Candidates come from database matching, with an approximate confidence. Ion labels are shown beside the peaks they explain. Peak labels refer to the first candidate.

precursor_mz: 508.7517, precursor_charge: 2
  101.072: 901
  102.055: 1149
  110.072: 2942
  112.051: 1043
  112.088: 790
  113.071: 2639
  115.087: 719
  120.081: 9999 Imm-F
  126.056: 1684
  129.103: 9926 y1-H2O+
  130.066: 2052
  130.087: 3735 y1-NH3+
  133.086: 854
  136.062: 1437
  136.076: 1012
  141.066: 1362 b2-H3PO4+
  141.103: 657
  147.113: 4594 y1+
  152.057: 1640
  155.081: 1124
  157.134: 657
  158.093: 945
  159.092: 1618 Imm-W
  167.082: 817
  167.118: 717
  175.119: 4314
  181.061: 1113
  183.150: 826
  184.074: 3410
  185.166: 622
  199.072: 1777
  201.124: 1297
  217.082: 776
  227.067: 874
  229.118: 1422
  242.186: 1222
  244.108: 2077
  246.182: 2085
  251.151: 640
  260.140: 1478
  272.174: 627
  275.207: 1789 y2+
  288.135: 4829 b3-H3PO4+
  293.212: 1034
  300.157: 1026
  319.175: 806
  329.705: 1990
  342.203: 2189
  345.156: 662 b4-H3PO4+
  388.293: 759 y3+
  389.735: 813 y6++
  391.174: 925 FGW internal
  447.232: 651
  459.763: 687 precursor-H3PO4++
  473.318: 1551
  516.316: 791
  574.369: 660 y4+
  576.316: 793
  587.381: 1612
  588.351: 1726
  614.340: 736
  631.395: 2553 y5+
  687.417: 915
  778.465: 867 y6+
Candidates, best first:
  S[+79.9663]AFGWLKK: 99%
Modifications: phosphorylation on S1 | Formula: C46H70N11O13P | Monoisotopic mass: 1015.4892 Da | Error: -0.4 ppm | Share of listed intensity explained: 42% | From protein: Uncharacterized protein (NCU02590, Q7SG30) | Species: Neurospora crassa | Neutral mass: 1015.489 Da

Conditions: Sample species: Neurospora crassa. The peptides come from proteins digested with trypsin. Data were collected on Q Exactive.